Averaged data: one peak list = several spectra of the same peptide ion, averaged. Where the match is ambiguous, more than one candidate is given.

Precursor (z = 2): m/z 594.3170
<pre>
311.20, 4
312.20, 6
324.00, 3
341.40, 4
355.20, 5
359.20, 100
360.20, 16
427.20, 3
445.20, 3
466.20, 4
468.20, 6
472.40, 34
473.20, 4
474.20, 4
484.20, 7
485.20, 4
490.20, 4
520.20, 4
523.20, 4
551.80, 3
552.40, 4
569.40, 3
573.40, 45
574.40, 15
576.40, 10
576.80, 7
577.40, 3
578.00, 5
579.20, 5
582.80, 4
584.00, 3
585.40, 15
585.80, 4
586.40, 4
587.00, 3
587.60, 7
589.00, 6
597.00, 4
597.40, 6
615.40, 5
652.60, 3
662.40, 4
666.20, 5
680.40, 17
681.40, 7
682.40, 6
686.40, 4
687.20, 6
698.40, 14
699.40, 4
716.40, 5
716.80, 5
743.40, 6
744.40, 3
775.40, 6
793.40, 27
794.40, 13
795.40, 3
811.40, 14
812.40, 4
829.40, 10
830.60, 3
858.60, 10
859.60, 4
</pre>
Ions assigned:
y3 +PSR	359.20
y4 +I	472.40
y5 +T	573.40
y6 +L	686.40
y7 +G	743.40
y8 +D	858.60
b4	445.20
b6 +GL	615.40
b7 +T	716.40
b8 +I	829.40
b3-H2O	312.20
b4-H2O	427.20
b5-H2O	484.20
b6-H2O	597.40
b7-H2O	698.40
b8-H2O	811.40
precursor-H2O++	585.40
y3 isotope	360.20
y4 isotope	473.20
y5 isotope	574.40
b7-H2O isotope	699.40
y7 isotope	744.40
b8-H2O isotope	812.40
b8 isotope	830.60
y8 isotope	859.60
Top hit: ESIDGLTIPSR
Probability correct: 99%
Monoisotopic mass: 1186.6194 Da; Explained intensity: 61%

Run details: Organism(s): Danio rerio. Ion dissociation was performed by CID. Expect fragment mass errors of up to 0.5 m/z.